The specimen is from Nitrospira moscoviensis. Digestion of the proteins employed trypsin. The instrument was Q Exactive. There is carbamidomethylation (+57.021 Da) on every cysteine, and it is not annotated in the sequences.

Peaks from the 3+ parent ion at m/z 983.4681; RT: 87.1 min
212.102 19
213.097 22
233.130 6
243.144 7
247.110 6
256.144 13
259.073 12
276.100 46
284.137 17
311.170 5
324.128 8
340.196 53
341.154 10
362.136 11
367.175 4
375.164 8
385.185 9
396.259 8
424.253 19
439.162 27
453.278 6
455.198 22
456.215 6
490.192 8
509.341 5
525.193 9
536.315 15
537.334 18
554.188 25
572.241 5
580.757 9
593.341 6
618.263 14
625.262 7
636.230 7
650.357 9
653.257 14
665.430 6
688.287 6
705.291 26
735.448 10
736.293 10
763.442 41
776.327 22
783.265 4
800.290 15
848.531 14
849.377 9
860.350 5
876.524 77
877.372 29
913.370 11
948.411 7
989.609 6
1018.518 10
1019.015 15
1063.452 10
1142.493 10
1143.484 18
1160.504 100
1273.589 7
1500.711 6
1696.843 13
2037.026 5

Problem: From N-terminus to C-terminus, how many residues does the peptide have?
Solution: 27 residues.

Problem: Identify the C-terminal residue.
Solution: Histidine (H).

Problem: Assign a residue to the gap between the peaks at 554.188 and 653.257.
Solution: A gap of 99.069 fits valine (V), residue mass 99.068.

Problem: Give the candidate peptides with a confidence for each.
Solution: M[+15.9949]QYDVM[+15.9949]IPGGKPVGGLIPWTASYNQGH (high)

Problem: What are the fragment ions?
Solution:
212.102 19 b2-64
213.097 22 y2
233.130 6 ?
243.144 7 internal GGK
247.110 6 internal VM[+15.9949]
256.144 13 internal PW-28
259.073 12 b2-17
276.100 46 b2
284.137 17 internal PW
311.170 5 internal PVGG
324.128 8 y3-17
340.196 53 internal PGGK
341.154 10 y3
362.136 11 internal DVM[+15.9949]
367.175 4 internal PWT-18
375.164 8 b3-64
385.185 9 internal PWT
396.259 8 ?
424.253 19 internal PVGGL
439.162 27 b3
453.278 6 ?
455.198 22 y4
456.215 6 ?
490.192 8 b4-64
509.341 5 ?
525.193 9 ?
536.315 15 internal PGGKPV
537.334 18 internal PVGGLI
554.188 25 b4
572.241 5 y10-17^2+
580.757 9 y10^2+
593.341 6 ?
618.263 14 y5
625.262 7 a5
636.230 7 b5-17
650.357 9 ?
653.257 14 b5
665.430 6 ?
688.287 6 ?
705.291 26 y6
735.448 10 ?
736.293 10 b6-64
763.442 41 ?
776.327 22 y7
783.265 4 b6-17
800.290 15 b6
848.531 14 ?
849.377 9 b7-64
860.350 5 y8-17
876.524 77 ?
877.372 29 y8
913.370 11 b7
948.411 7 ?
989.609 6 ?
1018.518 10 y20^2+
1019.015 15 y20^2+ isotope
1063.452 10 y9
1142.493 10 y10-18
1143.484 18 y10-17
1160.504 100 y10
1273.589 7 y11
1500.711 6 y14
1696.843 13 y16
2037.026 5 ?

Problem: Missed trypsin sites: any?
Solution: Zero missed sites.